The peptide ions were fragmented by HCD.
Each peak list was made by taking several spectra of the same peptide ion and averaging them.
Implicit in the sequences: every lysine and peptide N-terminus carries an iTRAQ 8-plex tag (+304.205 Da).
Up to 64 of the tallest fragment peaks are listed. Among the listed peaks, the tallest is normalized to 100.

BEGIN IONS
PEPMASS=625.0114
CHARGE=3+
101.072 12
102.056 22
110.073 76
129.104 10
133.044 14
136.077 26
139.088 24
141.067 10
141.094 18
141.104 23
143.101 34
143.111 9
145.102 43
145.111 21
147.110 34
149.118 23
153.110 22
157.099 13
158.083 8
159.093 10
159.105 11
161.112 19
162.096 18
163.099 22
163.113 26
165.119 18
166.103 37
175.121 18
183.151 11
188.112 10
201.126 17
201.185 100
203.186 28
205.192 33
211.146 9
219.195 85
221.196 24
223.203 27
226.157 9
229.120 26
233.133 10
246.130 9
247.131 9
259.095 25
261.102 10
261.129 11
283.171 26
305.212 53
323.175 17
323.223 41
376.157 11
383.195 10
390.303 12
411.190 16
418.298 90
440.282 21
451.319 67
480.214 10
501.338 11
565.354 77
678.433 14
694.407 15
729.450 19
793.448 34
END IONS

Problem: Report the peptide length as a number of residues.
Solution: Peptide length = 11 residues.

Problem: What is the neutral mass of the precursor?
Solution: A neutral mass of 1872.012 Da follows from (m/z − 1.00728) × 3.

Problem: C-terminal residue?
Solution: Lysine (K)

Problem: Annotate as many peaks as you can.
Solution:
y1	451.319
y3	694.407
b1	418.298
b4	793.448
b2-CH4SO	501.338
b4-CH4SO	729.450
a1	390.303
Imm-E	102.056
tag ion	305.212

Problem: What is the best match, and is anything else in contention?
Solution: IM(+15.99)IDLDGTENK
Match probability: 0.99
Alternative assignments: none close